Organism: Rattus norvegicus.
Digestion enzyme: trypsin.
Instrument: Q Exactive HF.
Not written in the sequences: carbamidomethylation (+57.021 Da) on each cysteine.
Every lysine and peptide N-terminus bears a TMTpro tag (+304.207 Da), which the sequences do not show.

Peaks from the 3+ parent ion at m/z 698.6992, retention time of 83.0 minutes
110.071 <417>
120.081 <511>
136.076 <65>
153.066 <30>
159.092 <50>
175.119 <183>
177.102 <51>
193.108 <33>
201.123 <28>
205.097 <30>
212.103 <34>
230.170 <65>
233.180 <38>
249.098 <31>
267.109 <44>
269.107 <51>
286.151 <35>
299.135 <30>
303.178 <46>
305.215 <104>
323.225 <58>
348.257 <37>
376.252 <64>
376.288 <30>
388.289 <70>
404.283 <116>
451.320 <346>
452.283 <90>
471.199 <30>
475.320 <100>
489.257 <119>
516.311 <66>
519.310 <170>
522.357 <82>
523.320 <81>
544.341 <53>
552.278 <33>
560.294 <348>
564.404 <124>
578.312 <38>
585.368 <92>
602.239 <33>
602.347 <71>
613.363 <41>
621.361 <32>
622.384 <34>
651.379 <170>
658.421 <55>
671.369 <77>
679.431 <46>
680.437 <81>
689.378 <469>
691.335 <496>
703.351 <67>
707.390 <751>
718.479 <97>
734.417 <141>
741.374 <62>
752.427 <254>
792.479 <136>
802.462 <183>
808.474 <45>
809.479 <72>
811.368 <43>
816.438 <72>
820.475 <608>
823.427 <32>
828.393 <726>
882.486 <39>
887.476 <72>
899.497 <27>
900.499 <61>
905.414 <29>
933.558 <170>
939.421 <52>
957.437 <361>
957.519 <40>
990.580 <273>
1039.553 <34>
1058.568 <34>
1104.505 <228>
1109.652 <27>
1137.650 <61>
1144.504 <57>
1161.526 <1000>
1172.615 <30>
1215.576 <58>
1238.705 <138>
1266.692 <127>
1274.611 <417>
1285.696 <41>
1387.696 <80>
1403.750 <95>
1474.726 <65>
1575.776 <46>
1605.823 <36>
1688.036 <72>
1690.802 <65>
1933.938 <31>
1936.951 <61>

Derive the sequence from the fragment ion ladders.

In neutral form, the 3+ precursor at m/z 698.6992 has a mass of 2093.076 Da.

Take water plus a proton (19.018) as the start and read the y series from the C-terminus:
y1 175.119: +156.101 = R
y2 303.178: +128.059 = Q
y3 489.257: +186.079 = W
y4 560.294: +71.037 = A
y5 691.335: +131.041 = M
y6 828.393: +137.058 = H
y7 957.437: +129.044 = E
y8 1104.505: +147.068 = F
y9 1161.526: +57.021 = G
y10 1274.611: +113.085 = L/I
y11 1387.696: +113.085 = L/I
y12 1474.726: +87.030 = S
y13 1575.776: +101.050 = T
y14 1690.802: +115.026 = D
Delta (MH+ - last y): 403.28 = V with the terminal +304.21

b ladder, read from the N-terminal end, beginning with a proton (1.007):
b1 404.283: +403.276 = V with the terminal +304.21
b2 519.310: +115.027 = D
b4 707.390: +188.080 = a gap that could be G + M, or S + T
b5 820.475: +113.085 = L/I
b6 933.558: +113.083 = L/I
b7 990.580: +57.022 = G
b8 1137.650: +147.070 = F
b9 1266.692: +129.042 = E
b10 1403.750: +137.058 = H
b12 1605.823: +202.073 = a gap that could be A + M, or D + S
MH+ - H2O - last b ion: 470.25 = residues not identified by this step

Match = VDTSLLGFEHMAWQR, mass (calc.) = 2093.069 Da. These steps cannot tell L from I.

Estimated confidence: almost certain, 99%
Explained peaks: 110.07: imm. H, 120.08: imm. F, 159.09: imm. W, 175.12: y1, 177.10: internal GF-CO, 201.12: internal SL, 205.10: internal GF, 249.10: internal EH-H2O, 267.11: internal EH, 269.11: internal HM, 286.15: y2-NH3, 303.18: y2, 305.22: intact tag, 376.29: a1, 404.28: b1, 471.20: internal GFEH, 489.26: y3, 519.31: b2, 560.29: y4, 602.35: b3-H2O, 689.38: b4-H2O, 691.34: y5, 707.39: b4, 792.48: a5, 802.46: b5-H2O, 811.37: y6-NH3, 820.48: b5, 828.39: y6, 933.56: b6, 939.42: y7-H2O, 957.44: y7, 990.58: b7, 1104.51: y8, 1109.65: a8, 1137.65: b8, 1144.50: y9-NH3, 1161.53: y9, 1266.69: b9, 1274.61: y10, 1387.70: y11, 1403.75: b10, 1474.73: y12, 1575.78: y13, 1605.82: b12, 1690.80: y14